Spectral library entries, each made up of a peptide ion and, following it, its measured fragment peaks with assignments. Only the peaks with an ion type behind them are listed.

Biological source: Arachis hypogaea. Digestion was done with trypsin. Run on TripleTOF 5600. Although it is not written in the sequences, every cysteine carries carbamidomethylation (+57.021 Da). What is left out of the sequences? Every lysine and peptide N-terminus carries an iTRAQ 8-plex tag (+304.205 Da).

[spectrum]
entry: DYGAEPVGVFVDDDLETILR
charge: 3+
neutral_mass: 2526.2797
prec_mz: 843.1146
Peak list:
840.402:100[b5] 420.237:36[b1]
1089.541:27[y9] 640.317:25[b3]
1093.566:22[b8] 1188.597:19[y10]
744.458:18[y6] 711.372:16[b4]
175.120:16[y1] 974.526:13[y8]
583.305:13[b2] 1335.663:10[y11]
305.212:10[whole tag] 631.374:10[y5]
502.326:9[y4] 859.474:8[y7]
1036.520:7[b7] 346.089:7[int DDD]
1491.778:6[y13] 136.078:6[immonium Y]
326.171:6[int EPV] 1008.532:6[a7]
288.205:5[y2] 1192.618:5[b9]
Estimated confidence: 0.99

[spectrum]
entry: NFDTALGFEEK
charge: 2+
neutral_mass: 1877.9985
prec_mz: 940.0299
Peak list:
681.350:100[b3] 853.432:60[b5]
451.316:58[y1] 419.249:46[b1]
1026.576:37[y6] 538.328:34[a2]
305.213:28[whole tag] 1198.653:28[y8]
1023.528:26[b7] 930.989:25[precursor-H2O²⁺]
709.397:24[y3] 782.390:24[b4]
580.351:23[y2] 913.495:21[y5]
1097.620:20[y7] 835.420:19[b5-H2O]
1428.711:18[b10] 764.401:17[b4-H2O]
856.470:17[y4] 566.333:17[b2]
1460.759:16[y10]
Estimated confidence: 0.99

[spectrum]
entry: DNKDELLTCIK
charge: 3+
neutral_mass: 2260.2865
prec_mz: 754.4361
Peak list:
451.318:100[y1] 420.247:95[b1]
305.216:67[whole tag] 825.491:45[y4]
1081.611:43[b4] 724.421:38[y3]
564.404:33[y2] 1180.681:29[y7]
938.565:26[y5] 534.274:25[b2]
760.425:25[b8-H2O²⁺] 1842.045:24[y10]
1051.660:18[y6] 912.524:16[y10-H2O²⁺]
Estimated confidence: 0.99